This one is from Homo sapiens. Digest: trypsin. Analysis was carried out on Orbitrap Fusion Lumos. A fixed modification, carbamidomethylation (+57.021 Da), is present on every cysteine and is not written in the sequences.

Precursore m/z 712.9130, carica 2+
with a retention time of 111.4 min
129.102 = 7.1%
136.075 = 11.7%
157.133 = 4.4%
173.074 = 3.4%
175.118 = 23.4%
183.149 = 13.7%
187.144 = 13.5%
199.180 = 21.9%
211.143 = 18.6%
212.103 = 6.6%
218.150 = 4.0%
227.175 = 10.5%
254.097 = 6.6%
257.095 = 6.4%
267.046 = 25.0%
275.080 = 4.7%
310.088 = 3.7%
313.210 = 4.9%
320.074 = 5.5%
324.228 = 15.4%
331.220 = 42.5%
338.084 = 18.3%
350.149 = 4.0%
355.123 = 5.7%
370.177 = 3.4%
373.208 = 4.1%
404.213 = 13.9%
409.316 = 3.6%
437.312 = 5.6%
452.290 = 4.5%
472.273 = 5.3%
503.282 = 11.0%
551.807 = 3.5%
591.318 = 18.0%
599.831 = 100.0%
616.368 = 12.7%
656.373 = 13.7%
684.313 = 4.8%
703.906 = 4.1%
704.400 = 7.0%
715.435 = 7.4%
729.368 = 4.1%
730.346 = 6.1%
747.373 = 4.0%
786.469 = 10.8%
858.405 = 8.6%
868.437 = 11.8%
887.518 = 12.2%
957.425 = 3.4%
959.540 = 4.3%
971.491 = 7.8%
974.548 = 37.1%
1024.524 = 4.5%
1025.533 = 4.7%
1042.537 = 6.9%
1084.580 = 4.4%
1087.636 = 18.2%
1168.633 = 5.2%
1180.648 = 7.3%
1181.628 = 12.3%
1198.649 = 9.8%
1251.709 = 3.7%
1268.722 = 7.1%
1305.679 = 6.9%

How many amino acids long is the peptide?
The peptide is 12 residues long.

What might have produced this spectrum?
1. LLPLLQAETDRR, very high, 99%

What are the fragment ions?
  175.118 y1
  183.149 internal LP-28
  199.180 a2
  211.143 internal LP
  227.175 b2
  313.210 y2-18
  324.228 b3
  331.220 y2
  409.316 a4
  437.312 b4
  452.290 internal PLLQ
  591.318 y10-17^2
  599.831 y10^2
  656.373 y11^2
  703.906 precursor-18^2
  704.400 precursor-17^2
  729.368 y6-18
  730.346 y6-17
  747.373 y6
  858.405 y7-17
  971.491 y8-17
  1084.580 y9-17
  1180.648 y10-18
  1181.628 y10-17
  1198.649 y10

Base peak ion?
The peak at m/z 599.831 is the ion y10^2, which here means the last 10 residues (PLLQAETDRR), charge 2+.

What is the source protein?
NADH dehydrogenase [ubiquinone] 1 alpha subcomplex subunit 13 (NDUFA13, Q9P0J0), residues 71 to 82.

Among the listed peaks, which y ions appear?
y1, y2, y6, y10 and y11.